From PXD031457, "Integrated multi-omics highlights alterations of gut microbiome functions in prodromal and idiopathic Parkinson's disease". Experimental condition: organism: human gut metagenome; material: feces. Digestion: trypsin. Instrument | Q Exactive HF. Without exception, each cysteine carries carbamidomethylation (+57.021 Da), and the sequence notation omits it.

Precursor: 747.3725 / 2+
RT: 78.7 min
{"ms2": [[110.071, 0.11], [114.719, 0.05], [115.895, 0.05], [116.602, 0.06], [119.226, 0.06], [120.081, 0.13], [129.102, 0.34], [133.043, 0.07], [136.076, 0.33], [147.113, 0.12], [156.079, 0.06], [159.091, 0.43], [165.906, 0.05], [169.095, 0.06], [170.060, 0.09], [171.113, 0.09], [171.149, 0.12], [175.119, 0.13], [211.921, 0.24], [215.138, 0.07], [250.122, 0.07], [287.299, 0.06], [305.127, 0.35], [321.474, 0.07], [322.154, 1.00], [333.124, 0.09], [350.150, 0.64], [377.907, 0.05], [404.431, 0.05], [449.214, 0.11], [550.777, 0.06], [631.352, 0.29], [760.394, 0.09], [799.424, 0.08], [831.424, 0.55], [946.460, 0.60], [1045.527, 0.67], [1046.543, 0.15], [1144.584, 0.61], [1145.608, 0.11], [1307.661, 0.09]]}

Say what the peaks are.
175.119 is y1 +R | 631.352 is y6 | 760.394 is y7 +E | 831.424 is y8 +A | 946.460 is y9 +D | 1045.527 is y10 +V | 1307.661 is y12 +YV | 350.150 is b2 +WY | 449.214 is b3 +V | 322.154 is a2 | 171.113 is LG internal | 215.138 is TL internal | 136.076 is Imm-Y | 159.091 is Imm-W

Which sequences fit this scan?
WYVVDAEGQTLGR
Probability correct: 0.99
Not ruled out: none in contention

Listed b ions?
b2 and b3.

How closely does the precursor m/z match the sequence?
Expected m/z 747.3728; deviation -0.4 ppm.

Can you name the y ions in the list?
y1, y6, y7, y8, y9, y10 and y12.